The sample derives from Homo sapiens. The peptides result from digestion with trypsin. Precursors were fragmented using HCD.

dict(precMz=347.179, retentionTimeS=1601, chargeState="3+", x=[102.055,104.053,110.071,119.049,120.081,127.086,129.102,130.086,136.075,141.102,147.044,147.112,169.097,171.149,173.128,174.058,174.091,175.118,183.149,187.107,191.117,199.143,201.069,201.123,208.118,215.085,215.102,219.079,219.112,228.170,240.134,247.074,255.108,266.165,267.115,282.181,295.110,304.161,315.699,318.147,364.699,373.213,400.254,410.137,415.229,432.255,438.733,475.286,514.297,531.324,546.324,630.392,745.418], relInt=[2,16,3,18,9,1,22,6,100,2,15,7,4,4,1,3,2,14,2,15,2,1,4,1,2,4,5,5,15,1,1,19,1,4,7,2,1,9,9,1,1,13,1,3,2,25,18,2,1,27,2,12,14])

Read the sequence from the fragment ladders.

For the precursor at m/z 347.179 in charge state 3+, the neutral mass is 1038.515 Da.

The y ions, taken from the C-terminus, build up from water plus a proton (19.018):
y1 175.118: +156.100 = R
y2 304.161: +129.043 = E
y3 432.255: +128.094 = K
y4 531.324: +99.069 = V
y5 630.392: +99.068 = V
y6 745.418: +115.026 = D
Remainder from the last y ion to MH+: 294.10 = a gap (could be F + M(+15.99), or M + Y, in either order)

For the b series, read from the N-terminus and start from a proton (1.007):
b2 295.110: +294.103 = a gap (could be F + M(+15.99), or M + Y, in either order)
b3 410.137: +115.027 = D

Result: <gap 294.103>DVVKER, incomplete where a mass is shown.

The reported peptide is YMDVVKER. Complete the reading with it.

294.103 = YM (calculated 294.104)
Peptide mass: 1038.517 Da (calculated).

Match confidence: 99%
Identified fragments:
m/z 102.06: immonium E
m/z 104.05: immonium M
m/z 136.08: immonium Y
m/z 171.15: int VV-CO
m/z 175.12: y1+
m/z 187.11: int DV-CO
m/z 199.14: int VV
m/z 208.12: y3-NH3++
m/z 215.10: int DV
m/z 219.08: int MD-CO
m/z 228.17: int VK
m/z 247.07: int MD
m/z 266.17: y4++
m/z 267.12: a2+
m/z 295.11: b2+
m/z 304.16: y2+
m/z 315.70: y5++
m/z 364.70: y6-NH3++
m/z 373.21: y6++
m/z 410.14: b3+
m/z 415.23: y3-NH3+
m/z 432.26: y3+
m/z 438.73: y7++
m/z 514.30: y4-NH3+
m/z 531.32: y4+
m/z 630.39: y5+
m/z 745.42: y6+